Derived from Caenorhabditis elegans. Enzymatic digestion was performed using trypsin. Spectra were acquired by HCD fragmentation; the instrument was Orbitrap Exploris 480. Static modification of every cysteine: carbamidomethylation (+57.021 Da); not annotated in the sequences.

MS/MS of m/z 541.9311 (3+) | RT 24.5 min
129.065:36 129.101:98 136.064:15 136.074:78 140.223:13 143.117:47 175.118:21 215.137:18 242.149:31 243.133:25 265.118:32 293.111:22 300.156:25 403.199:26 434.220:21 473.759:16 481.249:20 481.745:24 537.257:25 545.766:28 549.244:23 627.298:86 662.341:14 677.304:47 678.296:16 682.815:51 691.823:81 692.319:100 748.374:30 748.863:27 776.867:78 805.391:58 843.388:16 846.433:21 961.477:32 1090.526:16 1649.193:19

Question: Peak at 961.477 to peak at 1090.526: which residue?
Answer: The gap amounts to 129.049; the matching residue is glutamate (E) at residue mass 129.043.

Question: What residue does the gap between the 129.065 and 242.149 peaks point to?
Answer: The residue matching the gap of 113.084 is leucine or isoleucine (L/I), residue mass 113.084.

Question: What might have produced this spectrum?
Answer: AGLEYEGVKQDQMR (0.99)

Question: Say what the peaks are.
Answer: y(11)^2+i (692.319), y(10)^2 (627.298), y(11)^2 (691.823), immonium Y (136.074), y(13)^2 (776.867), y(6) (805.391), y(11)-H2O^2 (682.815), y(5) (677.304), b(2) (129.065), y(8) (961.477), int. EY-CO (265.118), b(3) (242.149), y(12)^2 (748.374), y(9)^2 (545.766), y(6)^2 (403.199), int. LE (243.133), int. GLE (300.156), y(9)-NH3^2 (537.257), y(4) (549.244), int. EY (293.111), y(1) (175.118), y(3) (434.220), y(8)^2 (481.249), int. LE-CO (215.137), y(9) (1090.526)

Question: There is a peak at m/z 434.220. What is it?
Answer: Peak m/z 434.220 -> y(3): the last 3 residues (QMR), charge 1+.

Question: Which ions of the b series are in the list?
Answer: b2 and b3.